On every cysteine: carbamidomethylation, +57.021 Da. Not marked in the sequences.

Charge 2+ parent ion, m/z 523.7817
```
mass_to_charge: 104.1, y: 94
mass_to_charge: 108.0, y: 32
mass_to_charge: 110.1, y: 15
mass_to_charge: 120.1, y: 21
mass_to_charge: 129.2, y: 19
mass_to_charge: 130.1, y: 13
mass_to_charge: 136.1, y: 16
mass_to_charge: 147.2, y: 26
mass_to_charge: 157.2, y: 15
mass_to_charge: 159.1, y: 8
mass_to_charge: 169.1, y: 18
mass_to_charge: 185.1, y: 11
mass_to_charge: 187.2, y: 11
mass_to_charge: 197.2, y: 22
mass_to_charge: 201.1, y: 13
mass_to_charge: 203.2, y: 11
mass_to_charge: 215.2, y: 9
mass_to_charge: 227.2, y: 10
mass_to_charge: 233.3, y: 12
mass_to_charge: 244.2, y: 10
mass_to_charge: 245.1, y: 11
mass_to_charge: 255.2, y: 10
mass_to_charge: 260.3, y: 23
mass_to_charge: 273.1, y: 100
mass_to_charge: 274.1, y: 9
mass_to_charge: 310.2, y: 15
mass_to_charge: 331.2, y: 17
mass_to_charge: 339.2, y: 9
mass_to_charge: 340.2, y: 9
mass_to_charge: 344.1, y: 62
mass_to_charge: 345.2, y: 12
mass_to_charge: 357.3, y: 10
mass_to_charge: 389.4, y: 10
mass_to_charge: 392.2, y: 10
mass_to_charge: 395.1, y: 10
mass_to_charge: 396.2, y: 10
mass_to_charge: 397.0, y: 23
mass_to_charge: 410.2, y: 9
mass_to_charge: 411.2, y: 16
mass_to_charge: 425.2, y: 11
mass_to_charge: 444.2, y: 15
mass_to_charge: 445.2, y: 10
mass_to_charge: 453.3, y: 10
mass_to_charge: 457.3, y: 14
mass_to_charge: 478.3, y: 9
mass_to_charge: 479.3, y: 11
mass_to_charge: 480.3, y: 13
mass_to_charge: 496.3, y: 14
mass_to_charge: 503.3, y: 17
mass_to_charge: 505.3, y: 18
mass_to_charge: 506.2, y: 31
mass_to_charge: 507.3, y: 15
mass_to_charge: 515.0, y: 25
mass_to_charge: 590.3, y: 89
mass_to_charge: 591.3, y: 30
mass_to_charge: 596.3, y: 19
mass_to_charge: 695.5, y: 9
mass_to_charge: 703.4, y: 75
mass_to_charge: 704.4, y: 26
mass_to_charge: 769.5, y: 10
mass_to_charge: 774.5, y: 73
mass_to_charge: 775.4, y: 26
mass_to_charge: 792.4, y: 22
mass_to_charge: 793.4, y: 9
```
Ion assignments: y1 +K (147.2); y2 +I (260.3); y4 +NE (503.3); y5 +S (590.3); y6 +L (703.4); y7 +A (774.5); y8^2 +M (453.3); b2 +[+27.9949]-LM (273.1); b3 +A (344.1); b4 +L (457.3); b2-H2O (255.2); a2 (245.1); parent-H2O^2 (515.0); imm M (104.1); y5 M+1 (591.3); y6 M+1 (704.4); y7 M+1 (775.4)
Peptide: [+27.9949]-LMALSNEIK (85%)
PTMs: formylation on the N-terminus; Formula: C45H79N11O15S; Theoretical neutral mass: 1045.5478 Da; Precursor error: +1.0 ppm; Explained intensity: 52%; Bonds covered: 7 of 8; Protein: Myomesin-2 (MYOM2, P54296); Organism: Homo sapiens; Stretches of unproven order: N6-E7

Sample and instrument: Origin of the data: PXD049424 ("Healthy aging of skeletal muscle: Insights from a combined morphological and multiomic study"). Sample from Homo sapiens. Sample conditions: material: skeletal muscle biopsy; clinical group: healthy (no neuromuscular disorder); extract: whole tissue protein lysate, tryptic digest. Protease for the digest: trypsin. The spectra come from Orbitrap Fusion Lumos, and fragmentation was by HCD. Low-resolution MS/MS; allow 0.5 m/z on fragment masses.